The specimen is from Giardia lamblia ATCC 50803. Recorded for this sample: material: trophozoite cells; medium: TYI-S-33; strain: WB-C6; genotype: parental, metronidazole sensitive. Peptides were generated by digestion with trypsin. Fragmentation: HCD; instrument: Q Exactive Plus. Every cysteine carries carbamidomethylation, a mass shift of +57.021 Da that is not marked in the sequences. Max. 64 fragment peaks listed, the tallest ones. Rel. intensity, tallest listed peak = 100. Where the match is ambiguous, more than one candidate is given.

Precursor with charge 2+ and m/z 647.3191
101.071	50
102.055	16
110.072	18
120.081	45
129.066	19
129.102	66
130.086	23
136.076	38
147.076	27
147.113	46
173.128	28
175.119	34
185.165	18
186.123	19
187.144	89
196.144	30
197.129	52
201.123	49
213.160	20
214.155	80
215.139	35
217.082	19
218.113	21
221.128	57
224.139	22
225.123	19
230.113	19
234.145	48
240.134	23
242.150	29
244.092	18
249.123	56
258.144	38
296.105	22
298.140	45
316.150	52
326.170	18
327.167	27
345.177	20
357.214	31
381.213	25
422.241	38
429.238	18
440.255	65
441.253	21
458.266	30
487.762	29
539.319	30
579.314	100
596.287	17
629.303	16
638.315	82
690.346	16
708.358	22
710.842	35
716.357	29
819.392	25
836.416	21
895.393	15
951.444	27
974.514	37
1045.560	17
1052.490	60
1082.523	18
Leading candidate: QLTDQEPTFSK (prob. 99%)
Monoisotopic mass: 1292.6248 Da
Error: -0.9 ppm
Bond coverage: 8 of 10
From protein: Ribosomal protein L11 (GL50803_005593, A8BI95)
Protein positions: 39-49
Neutral mass: 1292.624 Da
Peak labels:
147.113 → y1 +K
234.145 → y2 +S
381.213 → y3 +F
579.314 → y5 +PT
708.358 → y6 +E
836.416 → y7 +Q
951.444 → y8 +D
1052.490 → y9 +T
242.150 → b2 +QL
129.102 → y1-H2O
130.086 → y1-NH3
690.346 → y6-H2O
819.392 → y7-NH3
224.139 → b2-H2O
225.123 → b2-NH3
326.170 → b3-NH3
101.071 → a1
214.155 → a2
638.315 → precursor-H2O++
102.055 → imm E
120.081 → imm F